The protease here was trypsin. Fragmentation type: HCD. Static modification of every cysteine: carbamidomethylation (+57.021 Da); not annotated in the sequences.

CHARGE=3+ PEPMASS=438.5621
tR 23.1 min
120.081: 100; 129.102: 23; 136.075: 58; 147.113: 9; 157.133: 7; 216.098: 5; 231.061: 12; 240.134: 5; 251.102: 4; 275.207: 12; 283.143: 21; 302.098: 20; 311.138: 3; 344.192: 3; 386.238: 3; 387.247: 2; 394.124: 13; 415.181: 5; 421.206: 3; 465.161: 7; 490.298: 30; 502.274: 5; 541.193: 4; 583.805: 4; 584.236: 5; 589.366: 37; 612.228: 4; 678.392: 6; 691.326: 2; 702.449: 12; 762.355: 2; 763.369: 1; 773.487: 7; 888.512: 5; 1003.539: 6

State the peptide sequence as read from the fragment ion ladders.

The precursor m/z of 438.5621 at charge 3+ translates to a neutral mass of 1312.664 Da.

y series, read from the C-terminus, beginning at water plus a proton (19.018):
y1 147.113: +128.095 = K
y2 275.207: +128.094 = K
y4 490.298: +215.091 = possibly N + T, or Q + S
y5 589.366: +99.068 = V
y6 702.449: +113.083 = L/I
y7 773.487: +71.038 = A
y8 888.512: +115.025 = D
y9 1003.539: +115.027 = D
Remaining mass between the last y ion and MH+: 310.13 = possibly F + Y

b ladder as read from the N-terminus, with a proton (1.007) as the base:
b2 311.138: +310.131 = possibly F + Y
b4 541.193: +230.055 = maybe D + D
b5 612.228: +71.035 = A

That gives [310.131 Da]DDALV[215.091 Da]KK; these steps do not settle the rest. Mass does not tell L from I, so L stands for either.

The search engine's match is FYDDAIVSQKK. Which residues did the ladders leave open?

FY weighs 310.132, for the gap of 310.131.
SQ weighs 215.091, for the gap of 215.091.
The whole peptide comes to 1312.666 Da, against 1312.664 measured.

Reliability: 0.99
Identified fragments: 147.113: y1 | 275.207: y2 | 490.298: y4 | 589.366: y5 | 702.449: y6 | 773.487: y7 | 387.247: y7++ | 888.512: y8 | 1003.539: y9 | 502.274: y9++ | 583.805: y10++ | 311.138: b2 | 541.193: b4 | 612.228: b5 | 129.102: y1-H2O | 386.238: y3-NH3 | 283.143: a2 | 584.236: a5 | 216.098: int SQ | 231.061: int DD | 302.098: int DDA | 344.192: int SQK | 394.124: int YDD | 415.181: int DDAI | 465.161: int YDDA | 120.081: Imm-F | 136.075: Imm-Y